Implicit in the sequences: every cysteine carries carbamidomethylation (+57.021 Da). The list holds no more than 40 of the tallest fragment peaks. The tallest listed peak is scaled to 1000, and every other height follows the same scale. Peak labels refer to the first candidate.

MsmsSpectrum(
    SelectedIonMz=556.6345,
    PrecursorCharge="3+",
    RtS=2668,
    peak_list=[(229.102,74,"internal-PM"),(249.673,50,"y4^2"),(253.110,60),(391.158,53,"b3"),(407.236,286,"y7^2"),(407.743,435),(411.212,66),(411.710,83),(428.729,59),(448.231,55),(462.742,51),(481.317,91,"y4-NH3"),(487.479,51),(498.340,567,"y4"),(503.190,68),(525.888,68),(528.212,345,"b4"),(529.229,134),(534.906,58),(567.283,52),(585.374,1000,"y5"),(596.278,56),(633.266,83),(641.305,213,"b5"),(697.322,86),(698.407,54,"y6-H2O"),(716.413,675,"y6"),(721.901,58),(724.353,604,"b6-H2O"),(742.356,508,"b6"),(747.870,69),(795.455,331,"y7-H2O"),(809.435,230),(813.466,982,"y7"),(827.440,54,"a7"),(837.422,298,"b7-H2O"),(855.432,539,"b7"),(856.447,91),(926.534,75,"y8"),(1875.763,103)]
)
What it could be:
  FENHLTIPMSPLIR (prob. 99%)
Mods: none
Intensity explained: 77%
Backbone bonds with an ion: 8 of 13

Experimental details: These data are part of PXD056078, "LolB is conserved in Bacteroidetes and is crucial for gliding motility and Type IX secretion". Sample source (organism): Flavobacterium johnsoniae. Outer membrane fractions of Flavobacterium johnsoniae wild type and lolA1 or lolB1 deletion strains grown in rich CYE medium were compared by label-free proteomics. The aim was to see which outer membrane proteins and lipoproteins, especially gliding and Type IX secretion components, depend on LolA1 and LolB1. The sample was digested using trypsin. Acquired on timsTOF Pro.